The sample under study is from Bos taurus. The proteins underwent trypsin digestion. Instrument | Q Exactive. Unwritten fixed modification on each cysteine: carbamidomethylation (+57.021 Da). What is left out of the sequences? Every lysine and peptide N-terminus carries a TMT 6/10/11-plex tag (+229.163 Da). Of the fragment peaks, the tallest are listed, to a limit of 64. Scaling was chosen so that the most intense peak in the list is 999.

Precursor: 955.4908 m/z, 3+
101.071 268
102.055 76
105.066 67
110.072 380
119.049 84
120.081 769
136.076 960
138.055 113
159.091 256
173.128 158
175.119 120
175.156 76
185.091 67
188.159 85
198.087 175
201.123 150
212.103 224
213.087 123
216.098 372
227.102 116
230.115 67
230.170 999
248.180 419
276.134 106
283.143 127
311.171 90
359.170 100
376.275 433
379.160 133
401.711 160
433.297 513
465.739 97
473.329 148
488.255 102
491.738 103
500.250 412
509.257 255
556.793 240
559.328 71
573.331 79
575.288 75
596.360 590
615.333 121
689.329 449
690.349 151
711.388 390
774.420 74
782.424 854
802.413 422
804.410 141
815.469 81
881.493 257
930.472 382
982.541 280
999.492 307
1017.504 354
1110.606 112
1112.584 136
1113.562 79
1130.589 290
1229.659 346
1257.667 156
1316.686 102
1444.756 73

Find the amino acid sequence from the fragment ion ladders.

The uncharged mass of the precursor at m/z 955.4908 (3+) is 2863.451 Da.

y series read C-terminus first; origin at water plus a proton (19.018):
y1 376.275: +357.257 = K(+229.16)
y2 433.297: +57.022 = G
y3 596.360: +163.063 = Y
y4 711.388: +115.028 = D
y5 782.424: +71.036 = A
y6 881.493: +99.069 = V
y7 982.541: +101.048 = T
y8 1110.606: +128.065 = Q
y9 1257.667: +147.061 = F
Between the last y ion and the whole peptide (MH+): 1606.79 = unidentified residues

b ladder as read from the N-terminus, with a proton (1.007) as the base:
b2 488.255: +487.248 = a mass that would fit E + E, after taking off the terminal +229.16
b3 575.288: +87.033 = S
b4 689.329: +114.041 = N
b5 802.413: +113.084 = L/I
b6 930.472: +128.059 = Q
b7 1017.504: +87.032 = S
b8 1130.589: +113.085 = L/I
b9 1229.659: +99.070 = V
b10 1316.686: +87.027 = S
b11 1444.756: +128.070 = Q

From b 1444.756, y 1257.667 and the neutral mass: 163.04 = Y

So far the sequence reads [gap 487.248]SNLQSLVSQYFQTVADYGK, with masses in place of the unread parts. Mass does not tell L from I, so L stands for either.

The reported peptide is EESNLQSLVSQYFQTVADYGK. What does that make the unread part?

[TMT6plex]-EE weighs 487.248, for the gap of 487.248.
The whole peptide comes to 2863.465 Da, against 2863.451 measured.

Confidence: almost certain
Explained peaks:
y1: 376.275
y2: 433.297
y3: 596.360
y4: 711.388
y5: 782.424
y6: 881.493
y7: 982.541
y8: 1110.606
y9: 1257.667
b2: 488.255
b3: 575.288
b4: 689.329
b5: 802.413
b6: 930.472
b7: 1017.504
b8: 1130.589
b9: 1229.659
b10: 1316.686
b11: 1444.756
b7-18: 999.492
b8-18: 1112.584
b8-17: 1113.562
a5: 774.420
internal-SL-28: 173.128
internal-QS-18: 198.087
internal-SL: 201.123
internal-QT-18: 212.103
internal-QS: 216.098
internal-QT: 230.115
internal-FQ: 276.134
internal-SQY: 379.160
Q immonium: 101.071
E immonium: 102.055
F immonium: 120.081
Y immonium: 136.076
intact tag: 230.170